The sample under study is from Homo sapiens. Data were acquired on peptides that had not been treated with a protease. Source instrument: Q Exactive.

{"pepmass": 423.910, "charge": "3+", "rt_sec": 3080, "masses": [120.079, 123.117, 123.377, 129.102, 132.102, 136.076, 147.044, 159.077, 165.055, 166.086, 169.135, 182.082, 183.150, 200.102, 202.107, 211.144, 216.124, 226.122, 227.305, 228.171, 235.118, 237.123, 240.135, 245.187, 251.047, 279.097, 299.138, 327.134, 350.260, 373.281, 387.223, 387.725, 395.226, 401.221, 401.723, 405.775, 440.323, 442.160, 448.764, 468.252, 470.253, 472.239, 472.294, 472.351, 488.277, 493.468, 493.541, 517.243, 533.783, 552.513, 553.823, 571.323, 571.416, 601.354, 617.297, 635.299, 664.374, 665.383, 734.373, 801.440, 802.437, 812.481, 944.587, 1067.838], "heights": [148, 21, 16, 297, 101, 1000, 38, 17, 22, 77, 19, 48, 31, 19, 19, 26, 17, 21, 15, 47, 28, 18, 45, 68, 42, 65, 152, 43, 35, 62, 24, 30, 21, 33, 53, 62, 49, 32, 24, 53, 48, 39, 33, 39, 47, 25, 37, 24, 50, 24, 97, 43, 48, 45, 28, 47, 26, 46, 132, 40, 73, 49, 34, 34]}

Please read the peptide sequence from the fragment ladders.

The precursor has m/z 423.910 and charge 3+, which gives a neutral mass of 1268.708 Da.

Stepping through the y ions from the C-terminus, beginning from water plus a proton (19.018):
y1 132.102: +113.084 = L/I
y2 245.187: +113.085 = L/I
y3 373.281: +128.094 = K
y4 472.351: +99.070 = V
y5 571.416: +99.065 = V
Between the last y ion and the whole peptide (MH+): 698.30 = a gap that this step does not resolve

b series, N-terminal residue first, counted from a proton (1.007):
b2 327.134: +326.127 = possibly Y + Y
b3 442.160: +115.026 = D

Between the cleavages of b 442.160 and y 571.416, by the precursor mass: 257.15 = a gap consistent with E + K, or R + T

The steps fix {326.127}D{257.15}VVKLL, where a mass stands for residues that they leave open. L is written for L/I.

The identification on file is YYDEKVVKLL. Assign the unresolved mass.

326.127 = YY (calculated 326.127)
257.15 = EK (calculated 257.138)
Total: 1268.702 Da calculated, 1268.708 Da from the precursor.

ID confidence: secure
Fragment matches:
- 132.102: y1
- 136.076: imm. Y
- 228.171: internal-KV
- 245.187: y2
- 279.097: internal-YD
- 299.138: a2
- 327.134: b2
- 350.260: y6²⁺
- 373.281: y3
- 405.775: y7-H2O²⁺
- 440.323: internal-VVKL
- 442.160: b3
- 472.239: internal-DEKV
- 472.294: y8²⁺
- 472.351: y4
- 553.823: y9²⁺
- 571.416: y5